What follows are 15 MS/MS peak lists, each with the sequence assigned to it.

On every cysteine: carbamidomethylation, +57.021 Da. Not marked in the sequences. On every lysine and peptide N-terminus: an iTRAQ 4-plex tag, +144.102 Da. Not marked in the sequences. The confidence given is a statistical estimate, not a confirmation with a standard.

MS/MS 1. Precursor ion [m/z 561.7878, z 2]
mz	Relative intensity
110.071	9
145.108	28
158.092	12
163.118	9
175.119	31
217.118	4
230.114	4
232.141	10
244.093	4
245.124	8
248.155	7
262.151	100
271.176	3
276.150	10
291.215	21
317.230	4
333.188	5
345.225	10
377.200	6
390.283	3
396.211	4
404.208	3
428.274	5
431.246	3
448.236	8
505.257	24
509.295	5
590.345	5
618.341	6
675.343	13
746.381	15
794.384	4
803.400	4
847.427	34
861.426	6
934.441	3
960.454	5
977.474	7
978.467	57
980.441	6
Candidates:
  MTAGLQDSR: 99%
Theoretical neutral mass: 1121.5621 Da | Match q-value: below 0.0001 | Observed mass: 1121.561 Da | Order not fixed by the main ion series: Q6-D7
Peak identities:
tag ion	145.108
y1-NH3	158.092
y1	175.119
int. TAG	230.114
int. QD	244.093
y2-NH3	245.124
a1	248.155
y2	262.151
b1	276.150
b2	377.200
b3	448.236
b4	505.257
a5	590.345
b5	618.341
y6	675.343
y7	746.381
y8	847.427
b7	861.426

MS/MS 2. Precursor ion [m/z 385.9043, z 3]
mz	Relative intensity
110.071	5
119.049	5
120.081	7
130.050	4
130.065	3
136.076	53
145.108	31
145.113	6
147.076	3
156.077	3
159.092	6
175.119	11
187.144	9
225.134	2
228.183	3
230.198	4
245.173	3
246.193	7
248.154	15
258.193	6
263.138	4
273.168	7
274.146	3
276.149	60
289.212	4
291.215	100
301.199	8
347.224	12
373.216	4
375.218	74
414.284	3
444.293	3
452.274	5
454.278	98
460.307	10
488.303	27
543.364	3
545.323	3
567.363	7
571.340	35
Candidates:
  MVITIYK: 99%
Theoretical neutral mass: 1154.6977 Da | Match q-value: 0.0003 | Protein's organism: Mus musculus | Observed mass: 1154.691 Da | Order not fixed by the main ion series: none
Peak identities:
Y immonium	136.076
tag ion	145.108
a1	248.154
b1	276.149
y1	291.215
a2	347.224
b2	375.218
y2	454.278
a3	460.307
b3	488.303
y3	567.363
b4-H2O	571.340

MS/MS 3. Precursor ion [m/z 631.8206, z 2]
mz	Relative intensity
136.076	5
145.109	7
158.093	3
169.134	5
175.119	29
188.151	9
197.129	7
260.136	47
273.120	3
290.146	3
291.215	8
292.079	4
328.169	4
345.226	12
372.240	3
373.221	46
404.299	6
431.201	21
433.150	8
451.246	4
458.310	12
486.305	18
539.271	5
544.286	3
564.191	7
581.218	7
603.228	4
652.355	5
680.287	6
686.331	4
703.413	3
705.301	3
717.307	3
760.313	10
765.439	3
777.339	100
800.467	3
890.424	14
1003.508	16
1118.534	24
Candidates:
  DLLPVMCDR: 99%
Theoretical neutral mass: 1261.6281 Da | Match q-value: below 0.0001 | Protein's organism: Mus musculus | Observed mass: 1261.627 Da | Order not fixed by the main ion series: M6-C7
Peak identities:
tag ion	145.109
y1-NH3	158.093
int. PV-CO	169.134
y1	175.119
int. PV	197.129
b1	260.136
y2-NH3	273.120
y2	290.146
int. MC	292.079
int. PVM	328.169
a2	345.226
b2	373.221
y3-NH3	433.150
a3	458.310
b3	486.305
y4-NH3	564.191
y4	581.218
int. PVMCD	603.228
y5	680.287
y6-NH3	760.313
y6	777.339
y7	890.424
y8	1003.508

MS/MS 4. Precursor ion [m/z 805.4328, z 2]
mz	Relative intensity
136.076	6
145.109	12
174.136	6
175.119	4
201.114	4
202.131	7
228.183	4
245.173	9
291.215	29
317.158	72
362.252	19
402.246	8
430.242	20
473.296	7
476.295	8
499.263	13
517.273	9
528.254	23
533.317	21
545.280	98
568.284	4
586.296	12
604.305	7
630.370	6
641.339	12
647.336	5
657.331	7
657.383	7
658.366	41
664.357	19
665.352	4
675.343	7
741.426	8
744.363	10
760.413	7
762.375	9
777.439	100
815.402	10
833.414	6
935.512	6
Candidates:
  RFSEIASNTERR: 90%
Theoretical neutral mass: 1608.8454 Da | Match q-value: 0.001 | Protein's organism: Mus musculus | Observed mass: 1608.851 Da | Order not fixed by the main ion series: R1-E4, N8-R11
Peak identities:
tag ion	145.109
y1	175.119
b4-NH3	647.336
y5-H2O	657.331
b4	664.357
y5	675.343
y6-H2O	744.363
b5-NH3	760.413
y6	762.375
b5	777.439
y7-H2O	815.402
y7	833.414
b7	935.512

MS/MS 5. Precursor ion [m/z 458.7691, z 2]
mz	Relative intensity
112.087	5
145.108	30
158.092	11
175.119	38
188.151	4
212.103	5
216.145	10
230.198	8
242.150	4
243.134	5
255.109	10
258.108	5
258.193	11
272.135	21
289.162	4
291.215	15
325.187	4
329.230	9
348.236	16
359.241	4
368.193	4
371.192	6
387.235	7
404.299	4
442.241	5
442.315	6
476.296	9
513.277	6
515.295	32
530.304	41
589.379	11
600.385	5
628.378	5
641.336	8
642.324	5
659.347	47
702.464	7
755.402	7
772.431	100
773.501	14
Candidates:
  LEAGLNR: 95%
Theoretical neutral mass: 915.5260 Da | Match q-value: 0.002 | Observed mass: 915.524 Da | Order not fixed by the main ion series: A3-G4
Peak identities:
R-NH3 immonium	112.087
tag ion	145.108
y1-NH3	158.092
y1	175.119
a1	230.198
int. AGL	242.150
int. EAG	258.108
b1	258.193
y2-NH3	272.135
y2	289.162
a2	359.241
int. EAGL	371.192
b2	387.235
y4-NH3	442.241
y5-NH3	513.277
b4	515.295
y5	530.304
a5	600.385
b5	628.378
y6-H2O	641.336
y6-NH3	642.324
y6	659.347

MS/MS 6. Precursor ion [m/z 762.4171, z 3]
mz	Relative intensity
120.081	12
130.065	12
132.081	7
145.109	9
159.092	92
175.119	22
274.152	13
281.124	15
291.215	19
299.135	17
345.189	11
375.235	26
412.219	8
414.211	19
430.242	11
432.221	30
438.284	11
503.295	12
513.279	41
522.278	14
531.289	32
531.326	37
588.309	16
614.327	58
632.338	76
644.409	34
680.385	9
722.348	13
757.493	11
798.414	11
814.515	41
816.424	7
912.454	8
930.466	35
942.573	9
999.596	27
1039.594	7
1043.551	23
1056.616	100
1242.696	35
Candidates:
  EASVTPSNLWGGQGLLGVSIR: 99%
Theoretical neutral mass: 2284.2297 Da | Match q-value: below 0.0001 | Protein's organism: Mus musculus | Observed mass: 2284.229 Da | Order not fixed by the main ion series: P6-S7, G17-V18, S19-I20
Peak identities:
tag ion	145.109
W immonium	159.092
y1	175.119
b1	274.152
int. PSN-H2O	281.124
int. PSN	299.135
b2	345.189
y3	375.235
int. PSNL	412.219
b3-H2O	414.211
b3	432.221
a4	503.295
b4-H2O	513.279
b4	531.289
y5	531.326
b5-H2O	614.327
b5	632.338
y6	644.409
y7	757.493
b7-H2O	798.414
y8	814.515
b7	816.424
b8-H2O	912.454
b8	930.466
y9	942.573
y10	999.596
y11-NH3	1039.594
b9	1043.551
y11	1056.616
y12	1242.696

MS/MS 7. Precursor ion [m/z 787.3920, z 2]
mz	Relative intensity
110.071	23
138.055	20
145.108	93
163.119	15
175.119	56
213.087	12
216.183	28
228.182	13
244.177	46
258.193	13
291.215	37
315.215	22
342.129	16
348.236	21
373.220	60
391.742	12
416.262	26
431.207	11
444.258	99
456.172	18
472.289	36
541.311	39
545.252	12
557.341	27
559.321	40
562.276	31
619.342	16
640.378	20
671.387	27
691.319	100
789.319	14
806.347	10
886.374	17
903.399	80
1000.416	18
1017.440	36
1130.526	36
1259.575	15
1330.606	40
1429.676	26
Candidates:
  VAELNPDENCIR: 99%
Theoretical neutral mass: 1572.7688 Da | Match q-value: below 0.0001 | Protein's organism: Mus musculus | Observed mass: 1572.769 Da | Order not fixed by the main ion series: N9-I11
Peak identities:
tag ion	145.108
y1	175.119
int. PD	213.087
a1	216.183
b1	244.177
b2	315.215
int. PDE	342.129
a3	416.262
y3-NH3	431.207
b3	444.258
int. NPDE	456.172
y4-NH3	545.252
b4	557.341
y4	562.276
b5	671.387
y5	691.319
y6-NH3	789.319
y6	806.347
y7-NH3	886.374
y7	903.399
y8-NH3	1000.416
y8	1017.440
y9	1130.526
y10	1259.575
y11	1330.606

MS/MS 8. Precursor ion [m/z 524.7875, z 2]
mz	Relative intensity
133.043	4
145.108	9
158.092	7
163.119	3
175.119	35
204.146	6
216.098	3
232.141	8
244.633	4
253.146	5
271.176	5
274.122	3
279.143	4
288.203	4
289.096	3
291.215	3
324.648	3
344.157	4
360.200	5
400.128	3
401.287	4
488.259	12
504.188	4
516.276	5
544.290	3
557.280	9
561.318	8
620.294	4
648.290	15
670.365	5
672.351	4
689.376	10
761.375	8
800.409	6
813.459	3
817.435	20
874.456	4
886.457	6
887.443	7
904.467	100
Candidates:
  SQQCLLR: 99%
Theoretical neutral mass: 1047.5617 Da | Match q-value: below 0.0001 | Protein's organism: Mus musculus | Observed mass: 1047.560 Da | Order not fixed by the main ion series: none
Peak identities:
C(cam) immonium	133.043
tag ion	145.108
y1-NH3	158.092
y1	175.119
a1	204.146
b1	232.141
y2-NH3	271.176
int. CL	274.122
y2	288.203
int. QC	289.096
b2	360.200
y3	401.287
b3	488.259
parent-NH3(2+)	516.276
y4-NH3	544.290
y4	561.318
a4	620.294
b4	648.290
y5-NH3	672.351
y5	689.376
b5	761.375
y6-NH3	800.409
y6	817.435
b6	874.456

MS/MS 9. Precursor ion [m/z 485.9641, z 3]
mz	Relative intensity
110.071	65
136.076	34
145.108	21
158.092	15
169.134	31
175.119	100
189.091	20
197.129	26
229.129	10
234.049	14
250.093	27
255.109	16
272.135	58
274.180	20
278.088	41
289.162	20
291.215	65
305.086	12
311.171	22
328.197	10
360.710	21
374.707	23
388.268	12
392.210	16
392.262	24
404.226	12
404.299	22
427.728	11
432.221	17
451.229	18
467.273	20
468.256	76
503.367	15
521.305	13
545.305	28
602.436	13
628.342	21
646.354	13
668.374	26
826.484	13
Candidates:
  GTEITHAVVIK: 99%
Theoretical neutral mass: 1454.8700 Da | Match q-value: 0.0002 | Protein's organism: Mus musculus | Observed mass: 1454.870 Da | Order not fixed by the main ion series: G1-E3
Peak identities:
H immonium	110.071
tag ion	145.108
y1	291.215
b6(2+)	392.210
a3	404.226
y2	404.299
b7(2+)	427.728
b3	432.221
b8-H2O(2+)	468.256
y3	503.367
b4	545.305
y4	602.436
b5-H2O	628.342
b5	646.354

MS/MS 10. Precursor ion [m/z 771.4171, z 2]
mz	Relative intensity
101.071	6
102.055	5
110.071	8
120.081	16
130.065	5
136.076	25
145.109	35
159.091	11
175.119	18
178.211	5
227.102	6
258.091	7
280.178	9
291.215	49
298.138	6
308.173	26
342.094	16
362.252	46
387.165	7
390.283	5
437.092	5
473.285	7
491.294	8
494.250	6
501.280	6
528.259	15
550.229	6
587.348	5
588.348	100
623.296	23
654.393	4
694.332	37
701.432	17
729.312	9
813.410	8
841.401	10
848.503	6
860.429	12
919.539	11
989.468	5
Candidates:
  YWEAFLPEAK: 99%
Theoretical neutral mass: 1540.8170 Da | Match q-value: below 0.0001 | Observed mass: 1540.820 Da | Order not fixed by the main ion series: none
Peak identities:
E immonium	102.055
F immonium	120.081
Y immonium	136.076
tag ion	145.109
W immonium	159.091
int. PE	227.102
a1	280.178
y1	291.215
int. PEA	298.138
b1	308.173
y2	362.252
int. WEA	387.165
y3-H2O	473.285
y3	491.294
b2	494.250
y4	588.348
b3	623.296
b4	694.332
y5	701.432
a5	813.410
b5	841.401
y6	848.503
y7	919.539

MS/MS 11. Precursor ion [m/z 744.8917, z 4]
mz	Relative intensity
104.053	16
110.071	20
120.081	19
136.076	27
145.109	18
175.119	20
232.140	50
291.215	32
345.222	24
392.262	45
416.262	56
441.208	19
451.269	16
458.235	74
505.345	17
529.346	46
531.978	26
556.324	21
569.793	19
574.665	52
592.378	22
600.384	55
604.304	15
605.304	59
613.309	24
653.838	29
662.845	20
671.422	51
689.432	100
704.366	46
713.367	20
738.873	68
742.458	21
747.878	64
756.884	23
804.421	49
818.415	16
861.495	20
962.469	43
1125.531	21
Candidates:
  GLQVVEHACSVTSLMLGETMPSITK: 90%
Theoretical neutral mass: 2975.5374 Da | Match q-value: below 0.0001 | Protein's organism: Mus musculus | Observed mass: 2975.538 Da | Order not fixed by the main ion series: G1-C9, L14-M20
Peak identities:
M immonium	104.053
H immonium	110.071
tag ion	145.109
y1	291.215
y5(2+)	345.222
y2	392.262
y3	505.345
b9(2+)	569.793
y4	592.378
b10-H2O(2+)	604.304
b10(2+)	613.309
b11-H2O(2+)	653.838
b11(2+)	662.845
y5-H2O	671.422
y5	689.432
b12-H2O(2+)	704.366
b12(2+)	713.367
b13-H2O(2+)	747.878
b13(2+)	756.884
b14-H2O(2+)	804.421

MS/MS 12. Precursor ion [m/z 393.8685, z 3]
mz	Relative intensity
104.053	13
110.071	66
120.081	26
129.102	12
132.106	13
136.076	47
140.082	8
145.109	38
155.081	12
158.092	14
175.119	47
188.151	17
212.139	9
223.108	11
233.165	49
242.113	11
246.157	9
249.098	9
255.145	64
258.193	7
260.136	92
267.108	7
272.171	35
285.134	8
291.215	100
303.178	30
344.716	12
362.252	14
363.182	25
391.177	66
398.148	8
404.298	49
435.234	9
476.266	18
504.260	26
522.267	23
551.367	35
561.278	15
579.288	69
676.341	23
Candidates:
  DMLPGSYPR: 99%
Theoretical neutral mass: 1178.5876 Da | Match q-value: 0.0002 | Observed mass: 1178.584 Da | Order not fixed by the main ion series: none
Peak identities:
M immonium	104.053
Y immonium	136.076
tag ion	145.109
int. PG	155.081
y1-NH3	158.092
y1	175.119
int. PGS	242.113
y2-NH3	255.145
b1	260.136
y2	272.171
a2	363.182
b2	391.177
y3	435.234
a3	476.266
b3	504.260
y4	522.267
y5-H2O	561.278
y5	579.288
y6	676.341

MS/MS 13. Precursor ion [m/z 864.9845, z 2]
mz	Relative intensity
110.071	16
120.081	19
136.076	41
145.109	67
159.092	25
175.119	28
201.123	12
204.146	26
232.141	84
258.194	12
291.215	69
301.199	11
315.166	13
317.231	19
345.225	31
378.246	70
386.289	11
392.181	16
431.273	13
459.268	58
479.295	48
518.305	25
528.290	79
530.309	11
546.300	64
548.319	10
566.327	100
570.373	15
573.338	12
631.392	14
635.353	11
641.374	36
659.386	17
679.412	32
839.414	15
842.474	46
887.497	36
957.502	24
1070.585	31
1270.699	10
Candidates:
  SINSILDYISTSK: 99%
Theoretical neutral mass: 1727.9549 Da | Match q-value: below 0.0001 | Protein's organism: Mus musculus | Observed mass: 1727.954 Da | Order not fixed by the main ion series: none
Peak identities:
Y immonium	136.076
tag ion	145.109
int. SI	201.123
a1	204.146
b1	232.141
y1	291.215
int. INS	315.166
a2	317.231
b2	345.225
y2	378.246
int. LDY	392.181
a3	431.273
b3	459.268
y3	479.295
a4	518.305
b4-H2O	528.290
b4	546.300
y4-H2O	548.319
y4	566.327
a5	631.392
b5-H2O	641.374
b5	659.386
y5	679.412
y6	842.474
b7	887.497
y7	957.502
y8	1070.585
y10	1270.699

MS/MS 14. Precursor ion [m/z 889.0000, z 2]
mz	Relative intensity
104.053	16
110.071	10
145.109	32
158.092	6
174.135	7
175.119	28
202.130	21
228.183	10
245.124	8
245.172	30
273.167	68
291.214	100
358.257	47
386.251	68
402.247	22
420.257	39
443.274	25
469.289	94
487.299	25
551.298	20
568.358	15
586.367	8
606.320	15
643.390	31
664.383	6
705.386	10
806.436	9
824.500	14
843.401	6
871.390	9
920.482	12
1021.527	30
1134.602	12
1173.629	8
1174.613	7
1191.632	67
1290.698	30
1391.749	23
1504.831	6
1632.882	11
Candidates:
  GALTVGITNTVGSSISR: 99%
Theoretical neutral mass: 1775.9863 Da | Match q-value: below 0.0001 | Observed mass: 1775.985 Da | Order not fixed by the main ion series: G12-S16
Peak identities:
tag ion	145.109
y1-NH3	158.092
a1	174.135
y1	175.119
b1	202.130
y2-NH3	245.124
a2	245.172
b2	273.167
a3	358.257
b3	386.251
b4-H2O	469.289
b4	487.299
b5-H2O	568.358
b5	586.367
y6	606.320
b6	643.390
y7	705.386
y8	806.436
y9	920.482
y10	1021.527
y11	1134.602
y12-H2O	1173.629
y12-NH3	1174.613
y12	1191.632
y13	1290.698
y14	1391.749
y15	1504.831

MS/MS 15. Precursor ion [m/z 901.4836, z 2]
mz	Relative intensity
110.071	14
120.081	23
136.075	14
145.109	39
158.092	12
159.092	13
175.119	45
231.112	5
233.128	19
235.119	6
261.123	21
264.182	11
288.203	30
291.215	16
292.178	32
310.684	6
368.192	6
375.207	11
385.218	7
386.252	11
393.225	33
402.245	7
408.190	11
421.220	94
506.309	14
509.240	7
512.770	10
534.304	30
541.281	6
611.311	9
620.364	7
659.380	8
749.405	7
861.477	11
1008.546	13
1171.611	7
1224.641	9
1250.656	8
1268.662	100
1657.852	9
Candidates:
  FEIPYFTTSGIQVR: 99%
Theoretical neutral mass: 1800.9532 Da | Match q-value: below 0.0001 | Protein's organism: Mus musculus | Observed mass: 1800.953 Da | Order not fixed by the main ion series: S9-I11, Q12-V13
Peak identities:
F immonium	120.081
Y immonium	136.075
tag ion	145.109
y1-NH3	158.092
y1	175.119
int. PY-CO	233.128
int. PY	261.123
a1	264.182
b1	292.178
y3-NH3	385.218
a2	393.225
y3	402.245
int. PYF	408.190
b2	421.220
a3	506.309
int. PYFT	509.240
b3	534.304
y6	659.380
y8	861.477
y9	1008.546
y10	1171.611
y11-H2O	1250.656
y11	1268.662

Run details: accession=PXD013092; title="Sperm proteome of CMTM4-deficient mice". Source species: Mus musculus. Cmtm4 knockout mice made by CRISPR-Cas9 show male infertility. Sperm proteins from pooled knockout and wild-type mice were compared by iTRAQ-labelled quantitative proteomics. Sample details: material: sperm; itraq mix: Cmtm4 knockout and wild type. The digest was prepared with trypsin. Instrument for these spectra: Q Exactive.